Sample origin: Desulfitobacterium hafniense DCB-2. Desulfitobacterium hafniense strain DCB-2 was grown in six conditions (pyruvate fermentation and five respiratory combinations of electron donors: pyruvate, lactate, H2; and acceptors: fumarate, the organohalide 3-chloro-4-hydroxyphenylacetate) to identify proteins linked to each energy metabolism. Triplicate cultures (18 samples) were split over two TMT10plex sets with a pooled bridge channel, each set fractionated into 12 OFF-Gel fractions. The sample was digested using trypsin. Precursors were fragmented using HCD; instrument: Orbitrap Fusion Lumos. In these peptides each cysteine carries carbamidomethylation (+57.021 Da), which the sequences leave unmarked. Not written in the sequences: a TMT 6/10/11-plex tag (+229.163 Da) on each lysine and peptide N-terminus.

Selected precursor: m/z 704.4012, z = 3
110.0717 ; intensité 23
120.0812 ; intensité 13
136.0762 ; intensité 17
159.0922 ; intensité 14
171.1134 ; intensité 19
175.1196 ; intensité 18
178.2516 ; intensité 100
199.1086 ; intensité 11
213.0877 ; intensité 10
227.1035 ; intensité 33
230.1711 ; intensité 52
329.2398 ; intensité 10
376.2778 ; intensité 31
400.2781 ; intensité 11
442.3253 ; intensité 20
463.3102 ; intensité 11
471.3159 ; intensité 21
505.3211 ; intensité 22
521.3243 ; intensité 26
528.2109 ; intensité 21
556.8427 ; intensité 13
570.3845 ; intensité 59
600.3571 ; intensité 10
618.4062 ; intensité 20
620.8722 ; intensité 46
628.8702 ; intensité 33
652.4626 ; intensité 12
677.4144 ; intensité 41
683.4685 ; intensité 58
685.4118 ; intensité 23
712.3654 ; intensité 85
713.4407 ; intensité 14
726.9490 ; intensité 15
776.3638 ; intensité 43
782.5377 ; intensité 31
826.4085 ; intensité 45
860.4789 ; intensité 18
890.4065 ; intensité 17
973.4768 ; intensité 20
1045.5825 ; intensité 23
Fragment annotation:
| m/z | ion |
|---|---|
| 376.2778 | y1 +K |
| 463.3102 | y2 +S |
| 600.3571 | b3 +LEQ |
| 713.4407 | b4 +L |
| 860.4789 | b5 +M[Oxidation] |
| 136.0762 | imm(Y) |
| 230.1711 | cleaved tag |
Best candidate: LEQLM[Oxidation]YLVAVNESK
Reliability: very likely, 90%
Modified residues: oxidation on M5; Theoretical neutral mass: 2110.1750 Da; Protein match: Transcriptional regulator, LysR family (Dhaf_4911, B8G0G9); Position in protein: 3-16; Taxon: Desulfitobacterium hafniense; Neutral mass: 2110.182 Da; Order taken from the database: L1-Q3, Y6-E12